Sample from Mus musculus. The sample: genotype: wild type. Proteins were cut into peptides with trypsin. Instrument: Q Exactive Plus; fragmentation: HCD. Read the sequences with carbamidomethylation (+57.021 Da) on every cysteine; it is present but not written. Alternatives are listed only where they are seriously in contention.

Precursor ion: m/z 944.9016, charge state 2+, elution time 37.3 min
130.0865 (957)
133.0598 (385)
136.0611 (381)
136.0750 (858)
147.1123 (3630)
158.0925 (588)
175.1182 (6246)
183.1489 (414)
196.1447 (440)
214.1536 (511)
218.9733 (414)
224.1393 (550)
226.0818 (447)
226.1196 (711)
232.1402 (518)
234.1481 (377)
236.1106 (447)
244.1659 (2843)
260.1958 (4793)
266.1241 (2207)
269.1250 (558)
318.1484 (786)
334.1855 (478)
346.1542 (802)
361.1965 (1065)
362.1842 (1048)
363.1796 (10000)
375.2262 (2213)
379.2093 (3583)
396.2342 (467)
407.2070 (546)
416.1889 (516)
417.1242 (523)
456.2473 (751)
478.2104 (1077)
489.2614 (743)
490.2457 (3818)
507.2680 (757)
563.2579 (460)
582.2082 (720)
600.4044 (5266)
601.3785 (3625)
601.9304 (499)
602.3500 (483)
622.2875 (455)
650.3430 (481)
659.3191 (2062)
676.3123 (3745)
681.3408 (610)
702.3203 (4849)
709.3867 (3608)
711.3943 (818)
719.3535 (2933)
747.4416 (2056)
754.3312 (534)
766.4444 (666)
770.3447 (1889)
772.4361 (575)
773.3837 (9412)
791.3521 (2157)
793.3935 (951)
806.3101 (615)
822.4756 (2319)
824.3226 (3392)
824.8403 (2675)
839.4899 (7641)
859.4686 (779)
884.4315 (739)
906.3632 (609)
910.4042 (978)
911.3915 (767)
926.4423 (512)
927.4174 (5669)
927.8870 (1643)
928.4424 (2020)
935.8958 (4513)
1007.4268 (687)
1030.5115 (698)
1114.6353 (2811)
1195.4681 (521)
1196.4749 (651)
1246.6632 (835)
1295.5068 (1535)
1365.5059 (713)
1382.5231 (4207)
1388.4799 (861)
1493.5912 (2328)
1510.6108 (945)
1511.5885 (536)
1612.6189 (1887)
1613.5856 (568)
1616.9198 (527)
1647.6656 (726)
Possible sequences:
* QLHQSCQTDDGEDDLK - near certain, 99%
Mods: only the fixed ones
Chemical formula: C74H117N23O33S
Precursor mass error: -1.0 ppm
Intensity explained: 32%
Backbone bonds with an ion: 13 of 15
Protein: COP9 signalosome complex subunit 2 (Cops2, P61202)
Protein positions: 174-189
Taxon: Mus musculus
Measured neutral mass: 1887.789 Da
Order taken from the database: Q1-L2, G11-E12
Ion assignments:
147.1123: y1
260.1958: y2
375.2262: y3
490.2457: y4
676.3123: y6
791.3521: y7
906.3632: y8
1007.4268: y9
1295.5068: y11
1382.5231: y12
1510.6108: y13
1647.6656: y14
824.3226: y14++
379.2093: b3
507.2680: b4
754.3312: b6
130.0865: y1-NH3
1365.5059: y12-NH3
1493.5912: y13-NH3
224.1393: b2-H2O
361.1965: b3-H2O
362.1842: b3-NH3
489.2614: b4-H2O
1195.4681: b10-H2O
1196.4749: b10-NH3
806.3101: b14-H2O++
214.1536: a2
935.8958: precursor-H2O++
417.1242: int(DDGE)